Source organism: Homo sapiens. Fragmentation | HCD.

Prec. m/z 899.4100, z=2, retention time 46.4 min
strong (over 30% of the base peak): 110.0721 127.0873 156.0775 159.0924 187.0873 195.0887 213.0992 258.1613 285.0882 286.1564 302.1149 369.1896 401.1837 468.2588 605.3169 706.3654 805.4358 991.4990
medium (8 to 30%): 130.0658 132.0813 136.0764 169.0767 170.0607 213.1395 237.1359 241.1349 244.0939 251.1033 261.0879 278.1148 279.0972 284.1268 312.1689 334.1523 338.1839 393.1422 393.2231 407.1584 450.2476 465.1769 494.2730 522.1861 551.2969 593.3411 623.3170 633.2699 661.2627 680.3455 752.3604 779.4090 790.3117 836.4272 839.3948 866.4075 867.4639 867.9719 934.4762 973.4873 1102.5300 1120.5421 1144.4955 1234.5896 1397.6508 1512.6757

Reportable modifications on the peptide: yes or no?
No, none.

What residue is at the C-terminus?
Histidine (H)

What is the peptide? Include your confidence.
VWDYNEGEVTHVGVGH
Assignment confidence: highly likely

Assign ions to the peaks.
110.0721: immonium H, 136.0764: immonium Y, 156.0775: y1, 159.0924: immonium W, 195.0887: y2-H2O, 213.0992: y2, 237.1359: internal HV, 244.0939: internal NE, 251.1033: internal DY-CO, 258.1613: a2, 278.1148: internal YN, 279.0972: internal DY, 286.1564: b2, 302.1149: internal WD, 312.1689: y3, 338.1839: internal VTH, 369.1896: y4, 393.1422: internal DYN, 393.2231: internal HVGV, 401.1837: b3, 407.1584: internal YNE, 465.1769: internal WDY, 468.2588: y5, 522.1861: internal DYNE, 605.3169: y6, 661.2627: b5-NH3, 706.3654: y7, 790.3117: b6-NH3, 805.4358: y8, 934.4762: y9, 973.4873: y10-H2O, 991.4990: y10, 1102.5300: y11-H2O, 1120.5421: y11, 1234.5896: y12, 1397.6508: y13, 1512.6757: y14

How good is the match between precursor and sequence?
From the calculated m/z, 899.4132, an error of -3.5 ppm follows.

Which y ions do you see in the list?
y1, y2, y3, y4, y5, y6, y7, y8, y9, y10, y11, y12, y13 and y14.

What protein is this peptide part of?
Cilia- and flagella-associated protein 52 (CFAP52, Q8N1V2), residues 571 to 586.